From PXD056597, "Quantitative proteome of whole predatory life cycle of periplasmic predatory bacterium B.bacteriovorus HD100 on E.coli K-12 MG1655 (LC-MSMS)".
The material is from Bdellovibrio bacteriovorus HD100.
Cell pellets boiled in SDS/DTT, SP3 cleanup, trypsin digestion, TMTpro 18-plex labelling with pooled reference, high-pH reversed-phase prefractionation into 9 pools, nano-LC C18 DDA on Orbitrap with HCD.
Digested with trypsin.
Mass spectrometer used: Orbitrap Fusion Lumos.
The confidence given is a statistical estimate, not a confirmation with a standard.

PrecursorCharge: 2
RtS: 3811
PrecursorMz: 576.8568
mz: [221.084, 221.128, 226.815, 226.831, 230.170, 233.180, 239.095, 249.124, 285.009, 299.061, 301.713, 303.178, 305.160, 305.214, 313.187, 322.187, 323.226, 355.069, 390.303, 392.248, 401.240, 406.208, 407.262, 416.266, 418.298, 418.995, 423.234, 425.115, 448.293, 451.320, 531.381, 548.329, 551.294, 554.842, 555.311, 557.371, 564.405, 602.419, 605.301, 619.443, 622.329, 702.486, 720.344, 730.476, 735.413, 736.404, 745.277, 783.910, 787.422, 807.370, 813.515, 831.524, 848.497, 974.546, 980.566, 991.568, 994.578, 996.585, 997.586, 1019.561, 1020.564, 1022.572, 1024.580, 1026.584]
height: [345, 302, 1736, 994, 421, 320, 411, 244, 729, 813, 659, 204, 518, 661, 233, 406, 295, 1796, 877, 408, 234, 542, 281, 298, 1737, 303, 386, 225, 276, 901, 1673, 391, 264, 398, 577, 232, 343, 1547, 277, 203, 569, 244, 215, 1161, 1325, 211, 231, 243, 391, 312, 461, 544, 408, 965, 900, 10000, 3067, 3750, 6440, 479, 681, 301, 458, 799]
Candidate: [+304.2071]-IIAQTFR
ID confidence: 0.99
Modified residues: a TMTpro tag on the N-terminus
Formula: C47[13C]7H90N12[15N]2O13
Precursor mass error: +0.3 ppm
Matched intensity: 23%
Bonds covered: 5 of 6
Observed mass: 1151.699 Da
Residues the ladder does not order: F6-R7
Annotated peaks: 305.160: y2-NH3, 305.214: tag ion, 313.187: internal IAQ, 322.187: y2, 390.303: a1, 406.208: y3-NH3, 418.298: b1, 423.234: y3, 531.381: b2, 551.294: y4, 602.419: b3, 605.301: y5-NH3, 622.329: y5, 702.486: a4, 730.476: b4, 735.413: y6, 813.515: b5-H2O, 831.524: b5